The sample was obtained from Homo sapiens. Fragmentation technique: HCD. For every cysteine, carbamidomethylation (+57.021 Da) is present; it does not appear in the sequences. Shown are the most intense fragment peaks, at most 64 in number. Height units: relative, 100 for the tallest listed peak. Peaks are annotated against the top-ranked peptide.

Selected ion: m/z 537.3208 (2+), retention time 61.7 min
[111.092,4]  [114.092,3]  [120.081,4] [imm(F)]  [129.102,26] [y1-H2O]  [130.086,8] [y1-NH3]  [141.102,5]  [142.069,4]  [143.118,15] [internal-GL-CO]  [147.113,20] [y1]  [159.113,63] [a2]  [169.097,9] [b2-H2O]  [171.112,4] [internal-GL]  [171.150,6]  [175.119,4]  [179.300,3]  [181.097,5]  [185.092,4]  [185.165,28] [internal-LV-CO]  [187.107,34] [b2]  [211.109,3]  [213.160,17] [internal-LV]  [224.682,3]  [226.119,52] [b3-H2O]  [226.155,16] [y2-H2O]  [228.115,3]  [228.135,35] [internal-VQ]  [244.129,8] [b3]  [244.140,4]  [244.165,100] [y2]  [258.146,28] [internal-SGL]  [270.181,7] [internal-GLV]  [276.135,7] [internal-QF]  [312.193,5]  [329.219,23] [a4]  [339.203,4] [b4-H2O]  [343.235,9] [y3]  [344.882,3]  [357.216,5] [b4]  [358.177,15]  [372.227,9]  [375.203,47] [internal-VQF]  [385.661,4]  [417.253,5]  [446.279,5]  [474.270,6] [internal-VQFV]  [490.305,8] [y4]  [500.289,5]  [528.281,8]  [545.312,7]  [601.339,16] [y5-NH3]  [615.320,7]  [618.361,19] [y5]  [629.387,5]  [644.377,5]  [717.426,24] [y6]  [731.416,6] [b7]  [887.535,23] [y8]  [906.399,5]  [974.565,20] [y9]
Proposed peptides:
  VSGLVQFVPK	0.99
Chemical formula: C51H84N12O13
Monoisotopic mass: 1072.6281 Da
Explained intensity: 83%
Organism: Homo sapiens
Measured neutral mass: 1072.627 Da